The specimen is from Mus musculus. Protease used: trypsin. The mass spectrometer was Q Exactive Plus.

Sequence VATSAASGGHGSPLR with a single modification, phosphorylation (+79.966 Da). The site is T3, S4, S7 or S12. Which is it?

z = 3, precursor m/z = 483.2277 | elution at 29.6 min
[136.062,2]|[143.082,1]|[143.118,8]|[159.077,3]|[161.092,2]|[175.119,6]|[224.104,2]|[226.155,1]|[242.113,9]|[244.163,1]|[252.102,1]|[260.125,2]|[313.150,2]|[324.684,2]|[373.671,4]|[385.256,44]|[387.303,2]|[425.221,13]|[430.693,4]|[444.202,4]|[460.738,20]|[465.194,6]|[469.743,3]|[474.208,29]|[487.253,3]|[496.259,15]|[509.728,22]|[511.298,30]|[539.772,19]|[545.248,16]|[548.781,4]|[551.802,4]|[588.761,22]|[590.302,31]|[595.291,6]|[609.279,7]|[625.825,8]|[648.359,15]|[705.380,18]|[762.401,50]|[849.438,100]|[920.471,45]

The fragment evidence, y6(2+) at 373.671, y8(2+) at 430.693 and y5 at 609.279, agrees with S12 but not with S7. ion(s): y9(2+) at 474.208, y10(2+) at 509.728 and y11(2+) at 545.248 | fits: S12 | does not fit: S4. S12, not T3, is consistent with y9(2+) at 474.208, y10(2+) at 509.728 and y12(2+) at 588.761. The modification is assigned to S12: VATSAASGGHGS[Phospho]PLR.

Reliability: 99%
Matched peaks: 175.119: y1 | 385.256: y3 | 609.279: y5 | 373.671: y6(2+) | 430.693: y8(2+) | 474.208: y9(2+) | 509.728: y10(2+) | 545.248: y11(2+) | 588.761: y12(2+) | 511.298: y5-H3PO4 | 648.359: y6-H3PO4 | 324.684: y6-H3PO4(2+) | 705.380: y7-H3PO4 | 762.401: y8-H3PO4 | 849.438: y9-H3PO4 | 425.221: y9-H3PO4(2+) | 920.471: y10-H3PO4 | 460.738: y10-H3PO4(2+) | 496.259: y11-H3PO4(2+) | 539.772: y12-H3PO4(2+) | 590.302: y13-H3PO4(2+) | 625.825: y14-H3PO4(2+) | 143.118: a2 | 244.163: a3 | 143.082: int(AA) | 159.077: int(SA) | 242.113: int(ATS-H2O) | 260.125: int(ATS)